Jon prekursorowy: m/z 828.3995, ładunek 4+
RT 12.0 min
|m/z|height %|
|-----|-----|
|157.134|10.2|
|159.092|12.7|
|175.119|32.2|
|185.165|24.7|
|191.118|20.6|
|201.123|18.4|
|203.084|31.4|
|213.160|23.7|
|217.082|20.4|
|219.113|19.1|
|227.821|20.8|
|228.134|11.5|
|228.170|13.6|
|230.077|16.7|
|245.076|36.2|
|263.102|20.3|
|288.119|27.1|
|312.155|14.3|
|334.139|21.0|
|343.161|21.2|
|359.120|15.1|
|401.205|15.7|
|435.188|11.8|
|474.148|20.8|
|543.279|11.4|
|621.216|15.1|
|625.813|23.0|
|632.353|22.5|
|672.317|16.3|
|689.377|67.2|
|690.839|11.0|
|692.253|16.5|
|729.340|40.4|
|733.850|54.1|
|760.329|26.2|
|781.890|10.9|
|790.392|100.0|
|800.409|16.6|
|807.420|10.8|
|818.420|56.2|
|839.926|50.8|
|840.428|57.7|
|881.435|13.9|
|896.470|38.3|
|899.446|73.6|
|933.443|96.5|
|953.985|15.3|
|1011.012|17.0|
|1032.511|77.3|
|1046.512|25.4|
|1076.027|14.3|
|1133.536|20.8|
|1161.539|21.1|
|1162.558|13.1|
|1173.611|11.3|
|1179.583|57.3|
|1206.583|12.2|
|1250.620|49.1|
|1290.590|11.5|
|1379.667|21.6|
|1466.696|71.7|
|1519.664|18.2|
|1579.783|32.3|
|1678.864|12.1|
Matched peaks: 175.119 y1 +R, 632.353 y5, 689.377 y6 +G, 818.420 y7 +E, 933.443 y8 +D, 1032.511 y9 +V, 1179.583 y10 +F, 1250.620 y11 +A, 625.813 y11++, 1379.667 y12 +E, 1466.696 y13 +S, 733.850 y13++, 1579.783 y14 +I, 790.392 y14++, 1678.864 y15 +V, 839.926 y15++, 896.470 y16++ +L, 953.985 y17++ +D, 1011.012 y18++ +N, 1206.583 y21++ +FDE, 228.170 b2 +VK, 543.279 b5 +ADE, 672.317 b6 +E, 729.340 b7 +G, 899.446 b9 +VA, 1046.512 b10 +F, 1161.539 b11 +D, 1290.590 b12 +E, 1519.664 b14 +ND, 760.329 b14++, 800.409 y7-H2O, 401.205 y7-NH3++, 1162.558 y10-NH3, 781.890 y14-NH3++, 881.435 b9-H2O, 185.165 LV-CO internal, 191.118 AF-CO internal, 201.123 IS internal, 213.160 LV internal, 217.082 SE internal, 219.113 AF internal, 228.134 GVA internal, 230.077 ND internal, 245.076 DE internal, 263.102 FD internal, 288.119 SEA internal, 334.139 AFD internal, 343.161 NDL internal, 359.120 DEN internal, 435.188 SEAF internal, 474.148 DEND internal, 840.428 y15++ M+1
Leading candidate: VKADEEGVAFDENDLVISEAFVDEGPTMKR
Chance of being right: 0.99
Molecular formula: C143H224N36O52S | Calculated monoisotopic mass: 3309.5711 Da | Precursor mass error: -0.7 ppm | Intensity explained: 90% | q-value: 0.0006 | Order taken from the database: V1-K2, A3-E5, V8-A9, P26-K29

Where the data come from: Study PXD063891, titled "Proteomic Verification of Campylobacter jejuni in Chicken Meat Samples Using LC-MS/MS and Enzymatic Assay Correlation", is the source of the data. Sample conditions: material: bacterial colonies isolated from retail chicken meat; medium: selective agar, microaerobic, 37 °C; extract: whole-cell lysate, in-gel trypsin digest. Enzyme: trypsin. MS/MS acquired on Orbitrap Exploris 240.